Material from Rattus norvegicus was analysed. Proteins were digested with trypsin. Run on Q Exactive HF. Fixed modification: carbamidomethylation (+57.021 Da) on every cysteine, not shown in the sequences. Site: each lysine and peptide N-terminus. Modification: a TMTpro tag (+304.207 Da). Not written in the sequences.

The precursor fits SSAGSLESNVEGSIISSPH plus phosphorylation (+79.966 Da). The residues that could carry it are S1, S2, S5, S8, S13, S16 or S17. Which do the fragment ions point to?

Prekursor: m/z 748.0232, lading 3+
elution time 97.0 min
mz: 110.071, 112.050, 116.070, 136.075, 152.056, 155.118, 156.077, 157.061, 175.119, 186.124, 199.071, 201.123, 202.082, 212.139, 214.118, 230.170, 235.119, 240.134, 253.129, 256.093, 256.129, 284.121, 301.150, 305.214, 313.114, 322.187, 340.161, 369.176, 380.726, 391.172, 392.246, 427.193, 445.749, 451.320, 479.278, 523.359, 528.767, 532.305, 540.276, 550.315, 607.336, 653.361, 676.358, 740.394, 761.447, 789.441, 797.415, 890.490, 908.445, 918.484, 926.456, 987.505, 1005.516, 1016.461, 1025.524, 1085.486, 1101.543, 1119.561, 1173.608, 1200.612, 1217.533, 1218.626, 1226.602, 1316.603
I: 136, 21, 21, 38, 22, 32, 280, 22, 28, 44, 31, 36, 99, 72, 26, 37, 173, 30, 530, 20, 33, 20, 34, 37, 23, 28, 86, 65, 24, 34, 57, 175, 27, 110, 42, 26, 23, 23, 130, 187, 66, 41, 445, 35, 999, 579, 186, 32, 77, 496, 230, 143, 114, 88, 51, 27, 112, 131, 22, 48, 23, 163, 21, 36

SSAGS[Phospho]LESNVEGSIISSPH, modified at S5. ion(s): b2 at 479.278, b3 at 550.315 and b4 at 607.336 | fits: S5 | does not fit: S2. The signal assigned to b7 at 1016.461 and y12 at 1226.602 is compatible with S5 and not with S8. The signal assigned to b1 at 392.246, b3 at 550.315 and b4 at 607.336 is compatible with S5 and not with S1.

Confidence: almost certain
Labelled peaks:
  156.077 y1
  253.129 y2
  340.161 y3
  427.193 y4
  540.276 y5
  653.361 y6
  740.394 y7
  797.415 y8
  926.456 y9
  1025.524 y10
  1226.602 y12
  392.246 b1
  479.278 b2
  550.315 b3
  607.336 b4
  1016.461 b7
  1217.533 b9
  1316.603 b10
  235.119 y2-H2O
  908.445 y9-H2O
  532.305 b3-H2O
  676.358 b5-H3PO4
  789.441 b6-H3PO4
  918.484 b7-H3PO4
  1005.516 b8-H3PO4
  1085.486 b8-H2O
  1119.561 b9-H3PO4
  1218.626 b10-H3PO4
  186.124 int NV-CO
  201.123 int SI
  202.082 int SN
  214.118 int NV
  301.150 int SNV
  110.071 immonium H
  305.214 tag ion